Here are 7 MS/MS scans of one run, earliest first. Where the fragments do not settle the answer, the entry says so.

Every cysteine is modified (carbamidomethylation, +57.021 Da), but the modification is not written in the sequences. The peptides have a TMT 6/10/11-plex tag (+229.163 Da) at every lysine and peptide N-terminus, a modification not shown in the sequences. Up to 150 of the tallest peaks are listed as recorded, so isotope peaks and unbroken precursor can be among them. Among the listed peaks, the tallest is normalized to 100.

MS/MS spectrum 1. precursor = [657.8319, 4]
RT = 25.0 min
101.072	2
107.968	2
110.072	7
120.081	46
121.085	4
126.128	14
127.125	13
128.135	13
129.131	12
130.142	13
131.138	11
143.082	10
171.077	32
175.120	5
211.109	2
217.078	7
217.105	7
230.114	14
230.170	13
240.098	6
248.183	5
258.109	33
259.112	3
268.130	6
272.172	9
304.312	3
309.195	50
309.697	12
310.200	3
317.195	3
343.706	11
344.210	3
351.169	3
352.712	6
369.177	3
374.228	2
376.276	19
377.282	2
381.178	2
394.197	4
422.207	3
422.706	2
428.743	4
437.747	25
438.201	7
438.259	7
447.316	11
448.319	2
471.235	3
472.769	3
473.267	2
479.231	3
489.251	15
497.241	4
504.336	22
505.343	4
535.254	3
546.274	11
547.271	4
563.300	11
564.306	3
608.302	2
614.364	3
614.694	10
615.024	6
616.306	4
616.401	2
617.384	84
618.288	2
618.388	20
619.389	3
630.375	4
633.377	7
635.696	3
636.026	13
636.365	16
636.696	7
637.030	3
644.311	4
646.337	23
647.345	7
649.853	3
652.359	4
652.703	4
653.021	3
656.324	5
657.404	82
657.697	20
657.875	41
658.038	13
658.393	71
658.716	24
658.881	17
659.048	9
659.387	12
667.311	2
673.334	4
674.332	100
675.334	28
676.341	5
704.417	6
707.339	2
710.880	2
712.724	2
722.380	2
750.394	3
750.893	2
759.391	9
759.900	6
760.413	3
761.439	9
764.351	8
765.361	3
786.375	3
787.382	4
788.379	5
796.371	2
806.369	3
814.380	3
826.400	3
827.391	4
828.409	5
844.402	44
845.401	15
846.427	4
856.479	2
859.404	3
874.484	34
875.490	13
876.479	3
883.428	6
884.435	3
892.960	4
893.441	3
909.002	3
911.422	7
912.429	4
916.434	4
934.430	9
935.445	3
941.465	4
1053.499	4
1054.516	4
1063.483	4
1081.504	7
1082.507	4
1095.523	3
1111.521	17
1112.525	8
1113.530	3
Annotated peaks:
  376.276 y1 +K
  447.316 y2 +A
  504.336 y3 +G
  617.384 y4 +P[Oxidation]
  309.195 y4++
  704.417 y5 +S
  352.712 y5++
  761.439 y6 +G
  874.484 y7 +P[Oxidation]
  437.747 y7++
  759.391 y14++
  892.960 y17++ +PP[Oxidation]G
  374.228 b2 +GS
  489.251 b3 +D
  546.274 b4 +G
  674.332 b5 +Q
  787.382 b6 +P[Oxidation]
  844.402 b7 +G
  941.465 b8 +P
  1054.516 b9 +P[Oxidation]
  1111.521 b10 +G
  343.706 y5-H2O++
  856.479 y7-H2O
  428.743 y7-H2O++
  750.394 y14-H2O++
  826.400 b7-H2O
  646.337 a5
  143.082 int. P[Oxidation]G-CO
  171.077 int. P[Oxidation]G
  211.109 int. PP[Oxidation]
  230.114 int. GTA
  240.098 int. P[Oxidation]GS-H2O
  258.109 int. P[Oxidation]GS
  268.130 int. P[Oxidation]GP
  369.177 int. PP[Oxidation]GT
  381.178 int. P[Oxidation]GPP[Oxidation]
  438.201 int. P[Oxidation]GPP[Oxidation]G
  535.254 int. P[Oxidation]GPP[Oxidation]GP
  101.072 imm Q
  120.081 imm F
  230.170 cleaved tag
  126.128 reporter
  127.125 reporter
  128.135 reporter
  129.131 reporter
  130.142 reporter
  131.138 reporter
  121.085 imm F M+1
  259.112 int. P[Oxidation]GS M+1
  309.697 y4++ M+1
  310.200 y4++ M+2
  344.210 y5-H2O++ M+1
  377.282 y1 M+1
  448.319 y2 M+1
  505.343 y3 M+1
  618.388 y4 M+1
  619.389 y4 M+2
  647.345 a5 M+1
  675.334 b5 M+1
  676.341 b5 M+2
  750.893 y14-H2O++ M+1
  845.401 b7 M+1
  875.490 y7 M+1
  1112.525 b10 M+1
  1113.530 b10 M+2
Putative IDs:
#1 GSDGQP[Oxidation]GPP[Oxidation]GPP[Oxidation]GTAGFP[Oxidation]GSP[Oxidation]GAK: likely, 70%

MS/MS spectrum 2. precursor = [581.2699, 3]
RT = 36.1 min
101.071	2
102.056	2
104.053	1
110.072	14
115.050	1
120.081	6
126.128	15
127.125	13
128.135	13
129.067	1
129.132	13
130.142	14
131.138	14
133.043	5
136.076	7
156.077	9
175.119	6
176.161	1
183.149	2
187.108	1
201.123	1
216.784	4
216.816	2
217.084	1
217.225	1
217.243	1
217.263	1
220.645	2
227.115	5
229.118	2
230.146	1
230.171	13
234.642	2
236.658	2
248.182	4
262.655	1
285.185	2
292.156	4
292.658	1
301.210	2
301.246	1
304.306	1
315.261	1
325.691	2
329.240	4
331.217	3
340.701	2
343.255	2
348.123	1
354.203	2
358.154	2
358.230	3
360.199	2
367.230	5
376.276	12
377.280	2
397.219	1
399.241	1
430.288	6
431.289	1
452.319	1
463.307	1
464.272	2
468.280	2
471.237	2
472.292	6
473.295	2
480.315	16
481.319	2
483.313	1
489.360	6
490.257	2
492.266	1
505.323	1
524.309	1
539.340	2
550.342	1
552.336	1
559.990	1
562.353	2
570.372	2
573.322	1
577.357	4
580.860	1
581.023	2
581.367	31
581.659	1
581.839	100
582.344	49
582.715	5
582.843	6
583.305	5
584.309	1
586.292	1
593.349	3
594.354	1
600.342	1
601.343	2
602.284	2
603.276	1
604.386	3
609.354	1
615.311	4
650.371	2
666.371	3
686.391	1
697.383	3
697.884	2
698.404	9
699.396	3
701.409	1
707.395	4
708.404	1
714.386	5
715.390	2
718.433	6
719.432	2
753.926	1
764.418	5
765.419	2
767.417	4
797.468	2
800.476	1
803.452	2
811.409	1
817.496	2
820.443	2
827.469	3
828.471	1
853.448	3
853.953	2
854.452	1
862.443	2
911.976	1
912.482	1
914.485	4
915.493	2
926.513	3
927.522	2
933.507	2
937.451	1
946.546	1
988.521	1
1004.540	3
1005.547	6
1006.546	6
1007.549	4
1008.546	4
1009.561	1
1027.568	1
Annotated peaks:
  156.077 y1 +H
  227.115 y2 +A
  358.154 y3 +M
  471.237 y4 +L
  602.284 y5 +M
  331.217 b1 +T
  430.288 b2 +V
  593.349 b3 +Y
  650.371 b4 +G
  707.395 b5 +G
  764.418 b6 +G
  348.123 int. SEM
  102.056 imm E
  104.053 imm M
  110.072 imm H
  133.043 imm C(cam)
  136.076 imm Y
  230.171 cleaved tag
  126.128 reporter
  127.125 reporter
  128.135 reporter
  129.132 reporter
  130.142 reporter
  131.138 reporter
  431.289 b2 M+1
  594.354 b3 M+1
  708.404 b5 M+1
  765.419 b6 M+1
Putative IDs:
#1 TVYGGGCSEMLMAH: near certain, 99%

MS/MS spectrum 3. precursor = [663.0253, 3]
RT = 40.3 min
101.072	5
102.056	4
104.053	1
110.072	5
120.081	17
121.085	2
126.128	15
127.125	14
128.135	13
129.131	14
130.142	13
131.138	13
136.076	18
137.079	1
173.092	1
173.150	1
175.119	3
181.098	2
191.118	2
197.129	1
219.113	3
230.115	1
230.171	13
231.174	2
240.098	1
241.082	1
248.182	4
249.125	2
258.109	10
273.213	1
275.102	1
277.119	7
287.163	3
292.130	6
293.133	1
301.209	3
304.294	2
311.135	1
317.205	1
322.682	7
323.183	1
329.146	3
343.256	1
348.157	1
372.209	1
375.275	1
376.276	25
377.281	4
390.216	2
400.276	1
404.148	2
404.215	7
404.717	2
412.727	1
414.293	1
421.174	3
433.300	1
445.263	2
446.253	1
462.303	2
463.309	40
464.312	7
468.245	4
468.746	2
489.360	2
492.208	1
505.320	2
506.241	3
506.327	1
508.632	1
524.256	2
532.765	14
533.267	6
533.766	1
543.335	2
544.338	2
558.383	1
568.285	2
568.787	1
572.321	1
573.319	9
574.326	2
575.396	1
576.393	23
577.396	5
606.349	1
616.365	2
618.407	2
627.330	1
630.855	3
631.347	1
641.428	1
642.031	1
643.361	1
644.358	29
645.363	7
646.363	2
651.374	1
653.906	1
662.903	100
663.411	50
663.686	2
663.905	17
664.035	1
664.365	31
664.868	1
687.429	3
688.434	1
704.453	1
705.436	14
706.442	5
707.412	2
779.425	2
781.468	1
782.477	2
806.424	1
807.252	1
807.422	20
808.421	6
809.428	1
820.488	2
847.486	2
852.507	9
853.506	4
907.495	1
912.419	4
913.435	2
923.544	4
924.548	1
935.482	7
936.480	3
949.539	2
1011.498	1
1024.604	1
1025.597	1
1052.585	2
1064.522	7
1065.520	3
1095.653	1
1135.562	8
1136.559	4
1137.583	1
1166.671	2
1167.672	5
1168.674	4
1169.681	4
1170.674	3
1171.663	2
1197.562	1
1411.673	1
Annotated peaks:
  376.276 y1 +K
  463.309 y2 +S
  576.393 y3 +I
  705.436 y4 +E
  852.507 y5 +F
  923.544 y6 +A
  1052.585 y7 +E
  317.205 b1 +S
  445.263 b2 +Q
  573.319 b3 +Q
  644.358 b4 +A
  807.422 b5 +Y
  935.482 b6 +Q
  1064.522 b7 +E
  1135.562 b8 +A
  1411.673 b10 +FE
  558.383 y3-H2O
  687.429 y4-H2O
  627.330 b4-NH3
  616.365 a4
  779.425 a5
  191.118 int. AF-CO
  219.113 int. AF
  230.115 int. QE-CO
  240.098 int. QE-H2O
  249.125 int. FE-CO
  258.109 int. QE
  277.119 int. FE
  292.130 int. YQ
  311.135 int. QEA-H2O
  329.146 int. QEA
  348.157 int. EAF
  421.174 int. YQE
  492.208 int. AYQE
  101.072 imm Q
  102.056 imm E
  120.081 imm F
  136.076 imm Y
  230.171 cleaved tag
  126.128 reporter
  127.125 reporter
  128.135 reporter
  129.131 reporter
  130.142 reporter
  131.138 reporter
  121.085 imm F M+1
  137.079 imm Y M+1
  231.174 cleaved tag M+1
  293.133 int. YQ M+1
  377.281 y1 M+1
  464.312 y2 M+1
  574.326 b3 M+1
  577.396 y3 M+1
  645.363 b4 M+1
  646.363 b4 M+2
  688.434 y4-H2O M+1
  706.442 y4 M+1
  808.421 b5 M+1
  809.428 b5 M+2
  853.506 y5 M+1
  924.548 y6 M+1
  936.480 b6 M+1
  1065.520 b7 M+1
  1136.559 b8 M+1
Putative IDs:
#1 SQQAYQEAFEISK: near certain, 99%

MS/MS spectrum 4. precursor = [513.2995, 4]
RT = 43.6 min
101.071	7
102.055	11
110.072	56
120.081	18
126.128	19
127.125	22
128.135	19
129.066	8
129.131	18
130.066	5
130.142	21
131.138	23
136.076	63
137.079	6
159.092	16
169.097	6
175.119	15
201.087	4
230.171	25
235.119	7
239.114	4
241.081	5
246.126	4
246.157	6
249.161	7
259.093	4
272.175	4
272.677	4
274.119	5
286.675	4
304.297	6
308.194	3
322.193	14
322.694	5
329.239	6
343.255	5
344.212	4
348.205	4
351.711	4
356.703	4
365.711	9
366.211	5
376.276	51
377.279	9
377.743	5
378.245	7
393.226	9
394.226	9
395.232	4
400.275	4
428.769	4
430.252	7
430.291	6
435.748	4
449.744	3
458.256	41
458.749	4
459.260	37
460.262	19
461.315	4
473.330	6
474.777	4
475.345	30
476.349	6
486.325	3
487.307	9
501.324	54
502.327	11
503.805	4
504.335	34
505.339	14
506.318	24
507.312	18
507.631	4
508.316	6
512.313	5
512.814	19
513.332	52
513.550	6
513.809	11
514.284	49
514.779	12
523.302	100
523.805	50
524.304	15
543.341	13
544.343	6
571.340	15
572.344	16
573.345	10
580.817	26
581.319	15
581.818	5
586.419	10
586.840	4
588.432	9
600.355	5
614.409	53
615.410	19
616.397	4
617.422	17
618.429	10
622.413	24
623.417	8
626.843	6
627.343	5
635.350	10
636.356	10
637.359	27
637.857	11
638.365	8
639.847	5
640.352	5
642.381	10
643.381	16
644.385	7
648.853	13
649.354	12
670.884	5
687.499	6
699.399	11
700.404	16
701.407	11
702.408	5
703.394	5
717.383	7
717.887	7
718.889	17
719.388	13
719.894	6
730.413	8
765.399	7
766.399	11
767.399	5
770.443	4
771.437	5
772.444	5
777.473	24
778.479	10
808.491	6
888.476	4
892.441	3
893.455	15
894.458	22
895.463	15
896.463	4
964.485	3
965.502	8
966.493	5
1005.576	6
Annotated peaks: -
Putative IDs: no reliable match

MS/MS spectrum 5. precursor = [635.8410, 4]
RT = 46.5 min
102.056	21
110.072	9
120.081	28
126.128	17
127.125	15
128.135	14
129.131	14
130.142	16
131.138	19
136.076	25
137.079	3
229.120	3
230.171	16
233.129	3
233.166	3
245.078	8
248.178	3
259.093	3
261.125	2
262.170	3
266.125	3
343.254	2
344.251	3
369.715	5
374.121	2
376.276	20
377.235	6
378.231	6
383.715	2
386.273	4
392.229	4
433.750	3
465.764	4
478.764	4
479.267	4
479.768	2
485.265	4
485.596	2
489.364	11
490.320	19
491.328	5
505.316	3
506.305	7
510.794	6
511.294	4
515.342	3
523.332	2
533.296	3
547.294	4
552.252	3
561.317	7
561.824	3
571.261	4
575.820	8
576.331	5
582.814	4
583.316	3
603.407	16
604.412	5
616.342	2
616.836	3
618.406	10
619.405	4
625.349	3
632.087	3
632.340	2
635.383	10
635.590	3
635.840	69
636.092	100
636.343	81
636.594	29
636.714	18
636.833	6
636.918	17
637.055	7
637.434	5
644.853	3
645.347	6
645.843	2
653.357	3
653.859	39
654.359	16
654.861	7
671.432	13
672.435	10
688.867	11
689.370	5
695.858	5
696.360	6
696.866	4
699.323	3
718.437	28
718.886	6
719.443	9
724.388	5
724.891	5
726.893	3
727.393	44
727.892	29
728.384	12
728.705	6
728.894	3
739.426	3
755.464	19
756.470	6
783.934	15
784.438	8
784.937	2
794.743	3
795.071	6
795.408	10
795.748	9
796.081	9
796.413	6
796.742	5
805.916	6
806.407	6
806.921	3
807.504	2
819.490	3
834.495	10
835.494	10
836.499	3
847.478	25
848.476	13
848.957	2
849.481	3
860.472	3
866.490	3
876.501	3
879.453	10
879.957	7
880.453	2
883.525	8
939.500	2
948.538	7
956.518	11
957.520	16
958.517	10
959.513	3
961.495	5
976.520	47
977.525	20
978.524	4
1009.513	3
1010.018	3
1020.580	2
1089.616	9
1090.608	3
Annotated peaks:
  376.276 y1 +K
  575.820 y7++
  688.867 y9++ +PE
  724.388 y10++ +A
  805.916 y11++ +Y
  879.453 y12++ +F
  1009.513 y14++ +PY
  386.273 b1 +R
  523.332 b2 +H
  262.170 b2++
  392.229 b4++ +PY
  465.764 b5++ +F
  547.294 b6++ +Y
  582.814 b7++ +A
  695.858 b9++ +PE
  505.316 b2-H2O
  506.305 b2-NH3
  383.715 b4-NH3++
  635.840 precursor++++
  571.261 int. PYFY
  102.056 imm E
  110.072 imm H
  120.081 imm F
  136.076 imm Y
  230.171 cleaved tag
  126.128 reporter
  127.125 reporter
  128.135 reporter
  129.131 reporter
  130.142 reporter
  131.138 reporter
  137.079 imm Y M+1
  583.316 b7++ M+1
  636.092 precursor++++ M+1
  636.343 precursor++++ M+2
  636.594 precursor++++ M+3
  689.370 y9++ M+1
  696.360 b9++ M+1
  696.866 b9++ M+2
  724.891 y10++ M+1
  879.957 y12++ M+1
  880.453 y12++ M+2
  1010.018 y14++ M+1
Putative IDs:
#1 RHPYFYAPELLYYAEK + a sodium ion in place of a proton (+21.982 Da) (site open): very likely, 90%

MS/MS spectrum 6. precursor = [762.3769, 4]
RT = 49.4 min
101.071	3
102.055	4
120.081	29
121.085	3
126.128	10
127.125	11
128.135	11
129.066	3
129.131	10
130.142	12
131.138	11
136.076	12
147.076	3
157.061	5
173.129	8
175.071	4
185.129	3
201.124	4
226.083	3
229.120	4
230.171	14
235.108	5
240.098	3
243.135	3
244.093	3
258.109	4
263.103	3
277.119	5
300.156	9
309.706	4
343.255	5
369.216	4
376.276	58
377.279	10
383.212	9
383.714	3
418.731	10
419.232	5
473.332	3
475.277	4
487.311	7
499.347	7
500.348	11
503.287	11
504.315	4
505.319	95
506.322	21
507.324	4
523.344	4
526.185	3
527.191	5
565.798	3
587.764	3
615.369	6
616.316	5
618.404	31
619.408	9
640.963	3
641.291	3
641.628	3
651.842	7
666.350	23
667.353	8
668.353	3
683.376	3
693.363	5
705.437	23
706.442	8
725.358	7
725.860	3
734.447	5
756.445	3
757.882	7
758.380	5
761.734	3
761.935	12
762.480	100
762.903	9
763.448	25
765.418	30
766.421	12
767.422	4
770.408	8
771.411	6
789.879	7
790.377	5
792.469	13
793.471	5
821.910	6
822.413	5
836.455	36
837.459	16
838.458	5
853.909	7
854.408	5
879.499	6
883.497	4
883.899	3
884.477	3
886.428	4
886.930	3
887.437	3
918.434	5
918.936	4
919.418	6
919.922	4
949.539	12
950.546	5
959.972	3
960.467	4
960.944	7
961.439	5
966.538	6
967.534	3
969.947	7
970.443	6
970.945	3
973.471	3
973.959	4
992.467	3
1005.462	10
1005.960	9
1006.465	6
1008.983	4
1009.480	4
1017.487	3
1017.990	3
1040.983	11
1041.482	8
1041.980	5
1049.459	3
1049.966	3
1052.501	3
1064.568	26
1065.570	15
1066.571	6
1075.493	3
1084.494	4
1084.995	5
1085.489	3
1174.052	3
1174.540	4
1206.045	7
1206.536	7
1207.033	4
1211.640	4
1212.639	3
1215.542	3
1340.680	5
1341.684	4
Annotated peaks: -
Putative IDs: no confident match

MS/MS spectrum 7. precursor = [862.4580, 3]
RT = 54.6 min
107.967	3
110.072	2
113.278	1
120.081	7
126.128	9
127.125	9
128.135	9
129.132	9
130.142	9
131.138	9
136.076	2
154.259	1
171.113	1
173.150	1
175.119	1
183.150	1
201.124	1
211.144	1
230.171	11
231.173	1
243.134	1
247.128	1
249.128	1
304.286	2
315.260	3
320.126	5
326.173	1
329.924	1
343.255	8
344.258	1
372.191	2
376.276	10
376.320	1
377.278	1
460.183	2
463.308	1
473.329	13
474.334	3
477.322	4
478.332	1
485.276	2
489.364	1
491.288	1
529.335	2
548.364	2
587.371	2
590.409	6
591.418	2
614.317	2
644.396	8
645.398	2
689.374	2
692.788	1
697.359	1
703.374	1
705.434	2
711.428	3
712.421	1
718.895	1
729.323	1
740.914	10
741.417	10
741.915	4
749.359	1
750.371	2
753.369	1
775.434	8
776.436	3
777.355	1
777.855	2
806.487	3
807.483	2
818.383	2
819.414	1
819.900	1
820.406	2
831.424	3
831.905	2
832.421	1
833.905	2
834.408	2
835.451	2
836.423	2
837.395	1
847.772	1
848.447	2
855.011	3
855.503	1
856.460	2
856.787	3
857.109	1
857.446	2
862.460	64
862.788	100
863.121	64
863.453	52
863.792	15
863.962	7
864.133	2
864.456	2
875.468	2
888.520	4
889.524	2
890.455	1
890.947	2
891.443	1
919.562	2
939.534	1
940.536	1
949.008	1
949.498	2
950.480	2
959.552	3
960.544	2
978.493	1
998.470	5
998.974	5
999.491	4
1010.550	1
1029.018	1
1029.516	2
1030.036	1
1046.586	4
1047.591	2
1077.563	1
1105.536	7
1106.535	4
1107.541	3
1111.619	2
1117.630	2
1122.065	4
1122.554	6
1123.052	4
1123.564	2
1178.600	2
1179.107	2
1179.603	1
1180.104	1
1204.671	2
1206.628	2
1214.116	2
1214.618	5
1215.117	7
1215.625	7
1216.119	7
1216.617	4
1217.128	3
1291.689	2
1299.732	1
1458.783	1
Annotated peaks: -
Putative IDs: no reliable match

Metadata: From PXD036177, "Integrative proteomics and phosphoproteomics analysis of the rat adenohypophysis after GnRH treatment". organism=Rattus norvegicus. Recorded for this sample: material: adenohypophysis; multiplexed conditions: negative control and GnRH (gonadorelin) treated. For digestion, trypsin was used. The mass spectrometer used was Q Exactive HF, with HCD as the fragmentation method.